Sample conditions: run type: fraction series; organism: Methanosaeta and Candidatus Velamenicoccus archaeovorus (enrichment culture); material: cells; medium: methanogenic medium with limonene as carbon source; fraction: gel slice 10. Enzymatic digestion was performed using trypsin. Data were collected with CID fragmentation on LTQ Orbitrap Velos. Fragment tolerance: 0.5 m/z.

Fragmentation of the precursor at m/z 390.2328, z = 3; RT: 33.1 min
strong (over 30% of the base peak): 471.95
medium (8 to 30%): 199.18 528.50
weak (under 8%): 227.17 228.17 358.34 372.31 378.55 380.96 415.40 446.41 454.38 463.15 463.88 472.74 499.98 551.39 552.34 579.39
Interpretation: LIINHFVANK (confidence 0.90)
Chemical formula: C55H89N15O13 | Theoretical neutral mass: 1167.6764 Da | Share of listed intensity explained: 84% | Bond coverage: 3 of 9 | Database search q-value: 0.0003 | Order not shown by the fragments: N4-K10
Peak identities: 199.18 a2, 227.17 b2, 415.40 y7^2, 471.95 y8^2, 528.50 y9^2